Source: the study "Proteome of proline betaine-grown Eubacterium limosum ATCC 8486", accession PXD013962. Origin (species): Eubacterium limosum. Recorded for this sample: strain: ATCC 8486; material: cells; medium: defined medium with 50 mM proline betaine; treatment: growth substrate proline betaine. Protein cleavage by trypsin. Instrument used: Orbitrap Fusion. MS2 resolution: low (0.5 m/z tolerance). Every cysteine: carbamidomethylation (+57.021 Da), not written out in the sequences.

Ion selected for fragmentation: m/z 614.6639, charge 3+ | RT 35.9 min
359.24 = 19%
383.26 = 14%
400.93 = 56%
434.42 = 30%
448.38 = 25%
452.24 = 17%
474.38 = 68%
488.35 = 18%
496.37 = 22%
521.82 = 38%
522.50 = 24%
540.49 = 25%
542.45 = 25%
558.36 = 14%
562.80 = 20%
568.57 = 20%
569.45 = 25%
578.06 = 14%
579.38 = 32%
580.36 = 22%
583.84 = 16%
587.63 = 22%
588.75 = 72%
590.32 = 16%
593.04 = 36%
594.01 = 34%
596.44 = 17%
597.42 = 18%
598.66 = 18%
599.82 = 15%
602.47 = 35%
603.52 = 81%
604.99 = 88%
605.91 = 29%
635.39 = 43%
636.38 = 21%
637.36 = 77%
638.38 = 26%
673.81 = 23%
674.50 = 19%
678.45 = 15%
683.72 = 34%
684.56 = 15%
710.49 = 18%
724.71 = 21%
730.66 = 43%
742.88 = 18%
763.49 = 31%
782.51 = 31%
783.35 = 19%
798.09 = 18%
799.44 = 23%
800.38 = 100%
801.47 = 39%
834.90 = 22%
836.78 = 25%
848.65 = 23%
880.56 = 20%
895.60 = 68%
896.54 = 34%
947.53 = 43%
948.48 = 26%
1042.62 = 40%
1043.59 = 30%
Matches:
#1 VALVLGDNIFYGQGFTK (0.99)
Chemical formula: C87H132N20O24 | Precursor mass error: -1.3 ppm | Cleavages seen: 12 of 16 | Organism: Eubacterium limosum | Observed mass: 1840.970 Da
Interpreted peaks: 400.93 is y_7(2+), 448.38 is b_9(2+), 452.24 is y_4, 474.38 is y_8(2+), 496.37 is b_5, 521.82 is b_10(2+), 580.36 is y_5, 603.52 is b_11(2+), 637.36 is y_6, 638.38 is y_6 isotope, 673.81 is y_12(2+), 724.71 is b_14(2+), 730.66 is y_13(2+), 782.51 is b_8, 783.35 is b_8 isotope, 798.09 is b_15(2+), 800.38 is y_7, 801.47 is y_7 isotope, 836.78 is y_15(2+), 848.65 is b_16(2+), 895.60 is b_9, 896.54 is b_9 isotope, 947.53 is y_8, 948.48 is y_8 isotope, 1042.62 is b_10, 1043.59 is b_10 isotope